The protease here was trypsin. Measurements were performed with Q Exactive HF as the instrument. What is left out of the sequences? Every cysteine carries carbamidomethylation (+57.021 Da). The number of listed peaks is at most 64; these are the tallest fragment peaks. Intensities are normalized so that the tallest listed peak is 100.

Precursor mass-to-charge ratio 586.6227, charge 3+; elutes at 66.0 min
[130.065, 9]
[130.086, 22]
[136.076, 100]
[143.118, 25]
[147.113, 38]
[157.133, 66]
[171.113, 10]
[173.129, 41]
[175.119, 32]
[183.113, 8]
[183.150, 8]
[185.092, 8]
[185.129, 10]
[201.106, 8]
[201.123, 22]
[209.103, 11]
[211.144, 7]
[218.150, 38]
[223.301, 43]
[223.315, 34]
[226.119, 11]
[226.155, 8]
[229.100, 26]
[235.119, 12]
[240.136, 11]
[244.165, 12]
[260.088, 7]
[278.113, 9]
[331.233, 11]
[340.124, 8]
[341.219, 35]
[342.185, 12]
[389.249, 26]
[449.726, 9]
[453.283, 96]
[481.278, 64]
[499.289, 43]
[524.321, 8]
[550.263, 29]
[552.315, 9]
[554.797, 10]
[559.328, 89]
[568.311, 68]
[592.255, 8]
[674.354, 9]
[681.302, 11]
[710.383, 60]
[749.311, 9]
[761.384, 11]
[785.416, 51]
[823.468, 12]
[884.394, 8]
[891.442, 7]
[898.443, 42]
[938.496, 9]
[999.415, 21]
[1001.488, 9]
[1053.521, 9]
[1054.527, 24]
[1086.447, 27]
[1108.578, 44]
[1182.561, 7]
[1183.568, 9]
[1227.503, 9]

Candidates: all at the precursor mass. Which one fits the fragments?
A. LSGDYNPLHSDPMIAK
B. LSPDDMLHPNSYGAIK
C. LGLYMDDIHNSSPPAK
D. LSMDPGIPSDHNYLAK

Option A: LSGDYNPLHSDPMIAK. Matched b and y ion counts: 11 for A, 3 for B, 4 for C and 5 for D.

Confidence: confident
What each peak is: 130.086: y1-NH3, 136.076: imm. Y, 147.113: y1, 173.129: a2, 183.113: b2-H2O, 201.123: b2, 218.150: y2, 240.136: b3-H2O, 260.088: internal SGD, 331.233: y3, 340.124: internal HSD, 342.185: internal PMI, 449.726: y8++, 550.263: internal PLHSD, 554.797: y10++, 559.328: y5, 674.354: y6, 761.384: y7, 898.443: y8, 1108.578: y10